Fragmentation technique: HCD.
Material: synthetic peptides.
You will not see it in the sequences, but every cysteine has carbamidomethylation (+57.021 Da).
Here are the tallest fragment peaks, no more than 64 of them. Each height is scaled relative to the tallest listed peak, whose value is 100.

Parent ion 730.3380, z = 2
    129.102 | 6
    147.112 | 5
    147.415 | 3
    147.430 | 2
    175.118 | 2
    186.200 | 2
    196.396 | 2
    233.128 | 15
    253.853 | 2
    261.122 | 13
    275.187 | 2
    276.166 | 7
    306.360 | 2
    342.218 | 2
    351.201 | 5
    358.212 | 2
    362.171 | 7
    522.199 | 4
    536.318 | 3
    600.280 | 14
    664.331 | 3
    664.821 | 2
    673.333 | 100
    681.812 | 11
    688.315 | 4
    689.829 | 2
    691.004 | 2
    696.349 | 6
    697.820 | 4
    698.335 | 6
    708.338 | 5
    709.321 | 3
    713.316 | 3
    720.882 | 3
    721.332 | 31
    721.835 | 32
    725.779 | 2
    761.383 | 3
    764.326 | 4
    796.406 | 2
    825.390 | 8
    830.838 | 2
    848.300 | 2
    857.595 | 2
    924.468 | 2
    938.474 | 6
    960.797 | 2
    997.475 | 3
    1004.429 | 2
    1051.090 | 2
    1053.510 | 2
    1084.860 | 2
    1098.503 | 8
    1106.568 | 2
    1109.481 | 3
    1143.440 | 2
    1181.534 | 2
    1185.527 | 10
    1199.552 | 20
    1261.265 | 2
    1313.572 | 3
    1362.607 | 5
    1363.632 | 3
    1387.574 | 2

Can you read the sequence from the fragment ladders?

Precursor: m/z 730.3380; charge: 2+; neutral mass: 1458.661 Da.

Here is the y series, read from the C-terminus and starting from water plus a proton (19.018):
y1 147.112: +128.094 = K
y3 351.201: +204.089 = maybe F + G; order not shown
y5 536.318: +185.117 = maybe G + K; order not shown
y6 696.349: +160.031 = C(+57.02)
y7 825.390: +129.041 = E
y8 938.474: +113.084 = L/I
y9 1098.503: +160.029 = C(+57.02)
y10 1199.552: +101.049 = T
y11 1362.607: +163.055 = Y
Intact peptide (MH+) less the final y ion: 97.06 = P

Starting from a proton (1.007), the b series reads from the N-terminus:
b2 261.122: +260.115 = maybe L/I + M(+15.99), or P + Y; order not shown
b3 362.171: +101.049 = T
b4 522.199: +160.028 = C(+57.02)
b6 764.326: +242.127 = maybe E + L/I, or K + N; order not shown
b ion 1109.481: +345.155 = an unresolved gap
b ion 1313.572: +204.091 = maybe F + G; order not shown
Last b ion to MH+ minus water: 128.09 = K

What the steps support is PYTCLEC<gap 185.117><gap 204.091>K; they leave the rest open. Each L may be isoleucine.

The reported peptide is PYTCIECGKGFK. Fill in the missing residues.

The gap of 185.117 is GK, calculated 185.116.
The gap of 204.091 is GF, calculated 204.090.
Total: 1458.664 Da calculated, 1458.661 Da from the precursor.

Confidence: near certain, 99%
Peak labels:
m/z 721.835: precursor-H2O^2+ M+1
m/z 721.332: precursor-H2O^2+
m/z 1199.552: y10
m/z 233.128: a2
m/z 600.280: y10^2+
m/z 261.122: b2
m/z 681.812: y11^2+
m/z 1098.503: y9
m/z 825.390: y7
m/z 362.171: b3
m/z 129.102: y1-H2O
m/z 696.349: y6
m/z 938.474: y8
m/z 1362.607: y11
m/z 351.201: y3
m/z 147.112: y1
m/z 764.326: b6
m/z 522.199: b4
m/z 1109.481: b9
m/z 536.318: y5
m/z 1313.572: b11
m/z 1181.534: y10-H2O